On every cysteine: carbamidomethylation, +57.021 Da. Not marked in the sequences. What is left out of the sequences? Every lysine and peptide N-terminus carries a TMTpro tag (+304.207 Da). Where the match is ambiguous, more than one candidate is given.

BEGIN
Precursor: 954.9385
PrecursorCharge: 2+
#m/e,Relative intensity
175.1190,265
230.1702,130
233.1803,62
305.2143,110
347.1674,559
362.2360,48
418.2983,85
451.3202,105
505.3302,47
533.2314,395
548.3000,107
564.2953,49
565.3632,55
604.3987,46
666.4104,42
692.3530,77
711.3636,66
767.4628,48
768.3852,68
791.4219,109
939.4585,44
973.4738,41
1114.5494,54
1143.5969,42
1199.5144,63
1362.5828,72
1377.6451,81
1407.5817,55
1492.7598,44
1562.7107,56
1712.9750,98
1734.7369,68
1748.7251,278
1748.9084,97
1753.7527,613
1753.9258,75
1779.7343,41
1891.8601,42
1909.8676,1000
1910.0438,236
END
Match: GGEYGFGAAFDADGDR, 99%
Modified residues: only the fixed ones
Theoretical neutral mass: 1907.8611 Da
Cleavages seen: 8 of 15
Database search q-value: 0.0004
Protein's organism: Python bivittatus
Measured neutral mass: 1907.862 Da
Matched peaks: {"y1": 175.12, "intact tag": 305.21, "y3": 347.17, "b1": 362.24, "y5": 533.23, "b3": 548.30, "b4": 711.36, "b5": 768.39, "b9": 1114.55, "b13": 1562.71}

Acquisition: The sample is from Python bivittatus. The digest was prepared with trypsin. The spectra were recorded on Q Exactive HF-X. These are deconvoluted peaks, so an ion of higher charge, the precursor included, can appear at its 1+ m/z.